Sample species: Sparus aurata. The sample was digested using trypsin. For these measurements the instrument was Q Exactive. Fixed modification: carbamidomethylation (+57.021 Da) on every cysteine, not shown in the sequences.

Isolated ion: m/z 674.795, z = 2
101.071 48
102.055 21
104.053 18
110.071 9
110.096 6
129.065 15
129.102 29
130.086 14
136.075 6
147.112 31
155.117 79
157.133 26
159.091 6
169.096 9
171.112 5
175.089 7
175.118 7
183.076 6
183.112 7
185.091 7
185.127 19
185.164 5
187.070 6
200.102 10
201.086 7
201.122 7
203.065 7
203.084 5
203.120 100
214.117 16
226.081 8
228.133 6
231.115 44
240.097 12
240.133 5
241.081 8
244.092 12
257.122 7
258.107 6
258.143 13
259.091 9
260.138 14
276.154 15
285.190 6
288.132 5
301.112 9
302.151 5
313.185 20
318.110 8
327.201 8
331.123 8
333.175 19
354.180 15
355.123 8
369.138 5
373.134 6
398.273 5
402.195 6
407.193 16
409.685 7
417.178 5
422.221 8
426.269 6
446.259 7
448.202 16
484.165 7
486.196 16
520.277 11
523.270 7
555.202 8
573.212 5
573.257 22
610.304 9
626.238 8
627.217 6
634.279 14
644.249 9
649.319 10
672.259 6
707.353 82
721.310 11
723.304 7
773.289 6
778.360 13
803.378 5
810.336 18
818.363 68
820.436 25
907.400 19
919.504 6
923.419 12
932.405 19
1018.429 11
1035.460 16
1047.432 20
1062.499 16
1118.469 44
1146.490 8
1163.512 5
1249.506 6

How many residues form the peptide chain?
The peptide is 12 residues long.

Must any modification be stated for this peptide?
No, none to report.

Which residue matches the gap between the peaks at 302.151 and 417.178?
Observed 115.027, residue mass 115.027, matched to aspartate (D).

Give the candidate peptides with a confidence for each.
VMADNPSWDGEK, probability 99%

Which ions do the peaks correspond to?
102.055 imm(E)
104.053 imm(M)
129.102 y1-H2O
130.086 y1-NH3
147.112 y1
159.091 imm(W)
203.120 a2
231.115 b2
258.143 y2-H2O
276.154 y2
301.112 internal ADN
302.151 b3
318.110 internal MAD
333.175 y3
409.685 y7++
417.178 b4
448.202 y4
486.196 internal PSWD
634.279 y5
672.259 internal PSWDGE
721.310 y6
818.363 y7
932.405 y8
1047.432 y9
1118.469 y10
1249.506 y11
Likely also present: LAQQEEELMEK, 2+, precursor 674.32. Ions: b2 185.127, b3 313.185, y3 407.193, y4 520.277, y5 649.319, y6 778.360, y7 907.400, y8 1035.460, y9 1163.512